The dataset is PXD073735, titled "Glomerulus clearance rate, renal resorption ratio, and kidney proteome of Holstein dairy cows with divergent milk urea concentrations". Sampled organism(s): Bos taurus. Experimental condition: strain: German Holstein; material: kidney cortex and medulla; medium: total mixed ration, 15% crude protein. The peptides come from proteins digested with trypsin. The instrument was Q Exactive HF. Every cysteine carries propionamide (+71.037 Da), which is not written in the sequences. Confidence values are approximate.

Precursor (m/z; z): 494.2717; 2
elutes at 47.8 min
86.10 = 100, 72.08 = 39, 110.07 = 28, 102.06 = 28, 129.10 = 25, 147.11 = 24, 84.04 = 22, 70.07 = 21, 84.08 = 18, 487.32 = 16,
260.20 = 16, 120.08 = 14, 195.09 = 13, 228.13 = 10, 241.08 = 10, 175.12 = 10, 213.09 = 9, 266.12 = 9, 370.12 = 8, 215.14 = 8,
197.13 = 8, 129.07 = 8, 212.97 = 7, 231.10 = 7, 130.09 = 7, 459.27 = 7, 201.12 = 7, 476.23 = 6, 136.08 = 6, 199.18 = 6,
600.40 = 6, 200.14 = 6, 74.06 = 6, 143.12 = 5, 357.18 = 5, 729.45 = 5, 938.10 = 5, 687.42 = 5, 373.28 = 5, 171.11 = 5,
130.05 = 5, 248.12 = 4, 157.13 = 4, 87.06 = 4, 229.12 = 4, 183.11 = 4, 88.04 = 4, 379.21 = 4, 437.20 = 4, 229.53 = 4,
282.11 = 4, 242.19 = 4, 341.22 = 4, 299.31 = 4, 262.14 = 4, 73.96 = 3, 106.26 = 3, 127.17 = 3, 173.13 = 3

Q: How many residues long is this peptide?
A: It has 8 residues.

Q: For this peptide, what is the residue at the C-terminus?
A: Lysine, symbol K.

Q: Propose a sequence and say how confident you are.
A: EEEINILK (confidence 0.99)

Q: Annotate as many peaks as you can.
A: 84.04 immonium E-H2O, 84.08 immonium K-NH3, 86.10 immonium L/I, 87.06 immonium N, 102.06 a1, 129.10 y1-H2O, 130.09 y1-NH3, 147.11 y1, 231.10 a2, 241.08 b2-H2O, 242.19 y2-H2O, 260.20 y2, 341.22 internal INI, 357.18 internal EIN, 370.12 b3-H2O, 373.28 y3, 487.32 y4, 600.40 y5, 729.45 y6

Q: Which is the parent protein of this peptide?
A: Rho-associated protein kinase 1 (ROCK1, Q8MIT6), residues 385 to 392.

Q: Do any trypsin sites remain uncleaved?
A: Missed cleavages: none.